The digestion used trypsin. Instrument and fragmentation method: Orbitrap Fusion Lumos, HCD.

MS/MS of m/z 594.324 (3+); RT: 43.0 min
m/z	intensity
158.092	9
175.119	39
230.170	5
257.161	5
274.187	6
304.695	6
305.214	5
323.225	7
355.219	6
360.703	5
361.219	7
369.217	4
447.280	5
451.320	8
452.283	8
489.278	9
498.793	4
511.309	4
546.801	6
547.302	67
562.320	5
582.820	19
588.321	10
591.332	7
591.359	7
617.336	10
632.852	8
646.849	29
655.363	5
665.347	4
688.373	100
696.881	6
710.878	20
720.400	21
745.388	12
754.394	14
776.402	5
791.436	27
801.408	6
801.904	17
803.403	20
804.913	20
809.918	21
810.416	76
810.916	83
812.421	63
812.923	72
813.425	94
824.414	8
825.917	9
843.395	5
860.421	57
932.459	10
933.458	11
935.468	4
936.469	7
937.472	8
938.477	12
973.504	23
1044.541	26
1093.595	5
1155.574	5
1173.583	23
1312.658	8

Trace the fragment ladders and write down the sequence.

The 3+ precursor at m/z 594.324 corresponds to a neutral mass of 1779.950 Da.

The y-ion series, read from the C-terminus, with a start of 19.018 (water plus a proton):
y1 175.119: +156.101 = R
y2 274.187: +99.068 = V
y3 361.219: +87.032 = S
y4 489.278: +128.059 = Q
y5 617.336: +128.058 = Q
y6 688.373: +71.037 = A
y7 803.403: +115.030 = D
y8 860.421: +57.018 = G
y9 973.504: +113.083 = L/I
y10 1044.541: +71.037 = A
y11 1173.583: +129.042 = E
Remainder from the last y ion to MH+: 607.37 = tentatively F + R, after taking off the terminal +304.21, order unknown

b ladder (N-terminus first), start = proton (1.007):
b1 452.283: +451.276 = F with the terminal +304.21
b ion 1093.595: +641.312 = an unread stretch

Joining the ladders at b 452.283 and y 1173.583: 156.10 = R

The matched sequence, [TMTpro]-FREALGDAQQSVR, has a theoretical mass of 1779.955 Da. These steps cannot tell L from I.

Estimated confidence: firm, 99%
Annotation: 158.09 is y1-NH3, 175.12 is y1, 257.16 is y2-NH3, 274.19 is y2, 304.70 is b2(2+), 305.21 is tag ion, 360.70 is b3-NH3(2+), 361.22 is y3, 369.22 is b3(2+), 452.28 is b1, 489.28 is y4, 547.30 is b7(2+), 582.82 is b8(2+), 588.32 is precursor-H2O(3+), 591.36 is b2-NH3, 617.34 is y5, 646.85 is b9(2+), 665.35 is y12(2+), 688.37 is y6, 710.88 is b10(2+), 720.40 is b3-NH3, 745.39 is b11-H2O(2+), 754.39 is b11(2+), 791.44 is b4-NH3, 803.40 is y7, 843.40 is y8-NH3, 860.42 is y8, 973.50 is y9, 1044.54 is y10, 1093.60 is b7, 1155.57 is y11-H2O, 1173.58 is y11, 1312.66 is y12-NH3